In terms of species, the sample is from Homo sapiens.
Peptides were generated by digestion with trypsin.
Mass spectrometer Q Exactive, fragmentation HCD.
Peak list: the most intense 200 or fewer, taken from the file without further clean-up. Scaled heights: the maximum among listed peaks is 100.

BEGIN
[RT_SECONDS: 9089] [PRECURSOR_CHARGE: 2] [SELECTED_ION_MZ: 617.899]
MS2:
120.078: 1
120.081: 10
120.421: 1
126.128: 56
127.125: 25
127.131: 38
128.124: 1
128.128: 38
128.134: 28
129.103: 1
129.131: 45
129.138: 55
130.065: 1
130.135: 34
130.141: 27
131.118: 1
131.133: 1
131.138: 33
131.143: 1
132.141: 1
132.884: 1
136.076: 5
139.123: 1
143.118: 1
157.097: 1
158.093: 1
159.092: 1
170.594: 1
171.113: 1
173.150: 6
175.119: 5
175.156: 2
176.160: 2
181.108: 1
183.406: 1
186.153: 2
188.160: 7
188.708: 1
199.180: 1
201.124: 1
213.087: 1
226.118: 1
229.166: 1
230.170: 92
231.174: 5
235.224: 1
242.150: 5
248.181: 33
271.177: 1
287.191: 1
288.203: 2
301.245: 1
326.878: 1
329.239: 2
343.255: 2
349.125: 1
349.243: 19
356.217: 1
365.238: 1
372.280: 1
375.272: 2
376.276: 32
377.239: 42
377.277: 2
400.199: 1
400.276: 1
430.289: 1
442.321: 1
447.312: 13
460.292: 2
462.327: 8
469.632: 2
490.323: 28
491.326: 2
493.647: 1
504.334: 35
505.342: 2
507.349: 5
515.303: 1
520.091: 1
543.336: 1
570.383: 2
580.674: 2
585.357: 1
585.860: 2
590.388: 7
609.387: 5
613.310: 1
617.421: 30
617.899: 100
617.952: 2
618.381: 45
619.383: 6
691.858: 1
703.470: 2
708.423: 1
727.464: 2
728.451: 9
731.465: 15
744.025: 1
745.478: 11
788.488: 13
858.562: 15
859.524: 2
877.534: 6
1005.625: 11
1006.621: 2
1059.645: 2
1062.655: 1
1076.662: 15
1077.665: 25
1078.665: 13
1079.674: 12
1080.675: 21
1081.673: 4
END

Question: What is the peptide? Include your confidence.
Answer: (tmt)-FLQLGAK(tmt)
Posterior probability: 95%

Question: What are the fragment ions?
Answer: 120.081 (Imm-F); 126.128 (reporter); 127.125 (reporter); 127.131 (reporter); 128.124 (reporter); 128.128 (reporter); 128.134 (reporter); 129.131 (reporter); 129.138 (reporter); 130.135 (reporter); 130.141 (reporter); 131.133 (reporter); 131.138 (reporter); 131.143 (reporter); 132.141 (reporter M+1); 143.118 (internal-LG-28); 171.113 (internal-LG); 230.170 (cleaved tag); 231.174 (cleaved tag M+1); 242.150 (internal-LQ); 349.243 (a1); 376.276 (y1); 377.239 (b1); 377.277 (y1 M+1); 430.289 (y2-17); 447.312 (y2); 462.327 (a2); 490.323 (b2); 491.326 (b2 M+1); 504.334 (y3); 505.342 (y3 M+1); 590.388 (a3); 609.387 (parent-17^2+); 617.899 (parent^2+); 703.470 (a4); 728.451 (y5-17); 731.465 (b4); 745.478 (y5); 788.488 (b5); 858.562 (y6); 859.524 (b6)

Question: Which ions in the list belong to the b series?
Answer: b1, b2, b4, b5 and b6.

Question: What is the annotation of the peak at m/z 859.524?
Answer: The peak at m/z 859.524 is the ion b6, which here means the first 6 residues (FLQLGA), charge 1+.

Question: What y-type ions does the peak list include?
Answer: y1, y2, y3, y5 and y6.